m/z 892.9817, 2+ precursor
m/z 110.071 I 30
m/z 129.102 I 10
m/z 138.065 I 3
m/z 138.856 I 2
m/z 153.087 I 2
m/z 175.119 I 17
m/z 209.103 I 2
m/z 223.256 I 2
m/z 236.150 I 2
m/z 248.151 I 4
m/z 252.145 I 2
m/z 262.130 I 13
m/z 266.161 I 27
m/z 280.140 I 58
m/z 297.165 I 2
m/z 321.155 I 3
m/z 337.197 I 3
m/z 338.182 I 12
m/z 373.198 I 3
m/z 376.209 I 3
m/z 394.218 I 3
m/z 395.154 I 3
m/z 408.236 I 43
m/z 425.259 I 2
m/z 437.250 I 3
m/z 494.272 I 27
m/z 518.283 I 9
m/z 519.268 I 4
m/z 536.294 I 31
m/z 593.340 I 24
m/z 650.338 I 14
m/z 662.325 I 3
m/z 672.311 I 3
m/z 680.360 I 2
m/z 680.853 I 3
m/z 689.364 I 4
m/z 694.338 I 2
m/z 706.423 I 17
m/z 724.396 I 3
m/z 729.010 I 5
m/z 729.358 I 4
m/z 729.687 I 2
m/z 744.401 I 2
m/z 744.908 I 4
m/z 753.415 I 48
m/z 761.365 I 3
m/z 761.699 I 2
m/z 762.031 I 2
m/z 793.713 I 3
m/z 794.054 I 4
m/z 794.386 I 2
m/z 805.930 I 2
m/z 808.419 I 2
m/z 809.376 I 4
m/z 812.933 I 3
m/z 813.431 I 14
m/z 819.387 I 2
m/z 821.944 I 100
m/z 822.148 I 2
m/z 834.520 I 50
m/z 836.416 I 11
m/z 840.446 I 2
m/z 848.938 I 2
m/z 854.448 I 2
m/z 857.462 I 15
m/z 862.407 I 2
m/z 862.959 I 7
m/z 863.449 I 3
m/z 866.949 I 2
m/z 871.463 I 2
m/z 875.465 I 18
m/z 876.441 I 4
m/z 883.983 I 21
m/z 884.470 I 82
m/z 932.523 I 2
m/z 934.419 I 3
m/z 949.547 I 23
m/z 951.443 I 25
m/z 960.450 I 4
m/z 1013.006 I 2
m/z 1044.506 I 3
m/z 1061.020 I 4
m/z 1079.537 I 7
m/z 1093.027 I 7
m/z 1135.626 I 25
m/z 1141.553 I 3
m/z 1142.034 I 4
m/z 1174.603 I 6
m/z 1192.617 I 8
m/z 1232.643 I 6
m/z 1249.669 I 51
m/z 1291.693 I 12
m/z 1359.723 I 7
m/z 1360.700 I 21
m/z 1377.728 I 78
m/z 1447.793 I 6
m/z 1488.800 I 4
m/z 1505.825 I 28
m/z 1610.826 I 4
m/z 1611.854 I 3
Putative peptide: AAHKQNWDKIVGVYR
Assignment confidence: 99%
Other candidates: none
Mods: none | Formula: C81H125N25O21 | Protein match: 30S ribosomal protein S1 (Amuc_0247, B2UME1) | Protein positions: 84-98 | Taxon: Akkermansia muciniphila | Precursor neutral mass: 1783.949 Da
Explained peaks:
110.071: immonium H
175.119: y1
209.103: internal AH
252.145: a3
262.130: b3-H2O
266.161: internal HK
280.140: b3
321.155: y2-NH3
337.197: internal AHK
338.182: y2
394.218: internal HKQ
408.236: b4
437.250: y3
494.272: y4
518.283: b5-H2O
519.268: b5-NH3
536.294: b5
593.340: y5
650.338: b6
680.360: y11-H2O++
680.853: y11-NH3++
689.364: y11++
706.423: y6
724.396: b13++
744.908: y12-NH3++
753.415: y12++
805.930: b14++
808.419: a7
812.933: y13-H2O++
813.431: y13-NH3++
819.387: b7-NH3
821.944: y13++
834.520: y7
836.416: b7
857.462: y14++
883.983: precursor-H2O++
884.470: precursor-NH3++
932.523: y8-NH3
934.419: b8-NH3
949.547: y8
951.443: b8
1079.537: b9
1135.626: y9
1174.603: b10-H2O
1192.617: b10
1232.643: y10-NH3
1249.669: y10
1291.693: b11
1359.723: y11-H2O
1360.700: y11-NH3
1377.728: y11
1447.793: b13
1488.800: y12-NH3
1505.825: y12

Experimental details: The specimen is from Akkermansia muciniphila ATCC BAA-835. The sample: strain: MucT (ATCC BAA-835); material: cells; medium: basal medium; treatment: vehicle control; time: 12 h. The sample was digested using trypsin. Instrument: Orbitrap Exploris 480 (fragmentation by HCD).